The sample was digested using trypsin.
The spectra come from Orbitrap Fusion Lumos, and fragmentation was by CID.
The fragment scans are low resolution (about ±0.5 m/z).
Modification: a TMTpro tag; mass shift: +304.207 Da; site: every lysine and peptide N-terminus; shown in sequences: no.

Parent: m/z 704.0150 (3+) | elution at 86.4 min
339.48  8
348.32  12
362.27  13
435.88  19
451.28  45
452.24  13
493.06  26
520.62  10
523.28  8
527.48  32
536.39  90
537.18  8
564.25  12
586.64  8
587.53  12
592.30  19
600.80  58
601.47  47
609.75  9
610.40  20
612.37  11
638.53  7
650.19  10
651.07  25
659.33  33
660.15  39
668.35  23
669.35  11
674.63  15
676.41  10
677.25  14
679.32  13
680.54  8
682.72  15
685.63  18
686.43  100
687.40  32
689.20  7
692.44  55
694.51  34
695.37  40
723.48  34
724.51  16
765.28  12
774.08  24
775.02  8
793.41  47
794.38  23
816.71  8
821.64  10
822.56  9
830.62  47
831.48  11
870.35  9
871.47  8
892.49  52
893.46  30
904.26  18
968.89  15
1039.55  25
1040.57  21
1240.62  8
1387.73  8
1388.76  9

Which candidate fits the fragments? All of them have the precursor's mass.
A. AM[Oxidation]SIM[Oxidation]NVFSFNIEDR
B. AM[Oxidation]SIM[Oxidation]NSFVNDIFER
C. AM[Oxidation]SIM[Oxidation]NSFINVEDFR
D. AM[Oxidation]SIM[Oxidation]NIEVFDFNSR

B, that is, AM[Oxidation]SIM[Oxidation]NSFVNDIFER. Matched b and y ions by option: 10 for A, 14 for B, 12 for C and 10 for D.

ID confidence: 0.99
Assignments:
ion	m/z
a1	348.32
b4²⁺	362.27
b5²⁺	435.88
y3	451.28
y3 M+1	452.24
y8²⁺	520.62
b2	523.28
b7-H2O²⁺	527.48
b7²⁺	536.39
y4 or y9²⁺	564.25
b3-H2O	592.30
b8-H2O²⁺	600.80
b8²⁺	609.75
b3	610.40
b9²⁺	659.33
y5	679.32
y11²⁺	694.51
b4	723.48
b4 M+1	724.51
b11²⁺	774.08
y6	793.41
b12-H2O²⁺	821.64
b12²⁺	830.62
b5	870.35
y7	892.49
y7 M+1	893.46
b13²⁺	904.26
y8	1039.55
y8 M+1	1040.57
y10	1240.62
y11	1387.73